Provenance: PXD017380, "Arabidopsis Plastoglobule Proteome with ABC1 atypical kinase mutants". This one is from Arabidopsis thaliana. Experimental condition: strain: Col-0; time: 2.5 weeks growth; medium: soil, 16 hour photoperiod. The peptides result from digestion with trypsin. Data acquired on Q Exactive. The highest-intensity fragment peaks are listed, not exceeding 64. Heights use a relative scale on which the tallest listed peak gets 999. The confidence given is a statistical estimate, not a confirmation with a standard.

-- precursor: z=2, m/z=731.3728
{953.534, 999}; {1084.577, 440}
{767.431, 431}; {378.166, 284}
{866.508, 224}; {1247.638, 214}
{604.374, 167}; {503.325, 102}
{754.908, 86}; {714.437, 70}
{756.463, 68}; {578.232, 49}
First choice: VDYMSVYTSGLVK (confidence 0.99)
Calculated monoisotopic mass: 1460.7221 Da; Mass error: +6.1 ppm; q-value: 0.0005; Measured neutral mass: 1460.731 Da
Peak identities:
{953.534, 999} (y9); {1084.577, 440} (y10)
{767.431, 431} (y7); {378.166, 284} (b3)
{866.508, 224} (y8); {1247.638, 214} (y11)
{604.374, 167} (y6); {503.325, 102} (y5)
{754.908, 86} (none); {714.437, 70} (none)
{756.463, 68} (none); {578.232, 49} (b5-H2O)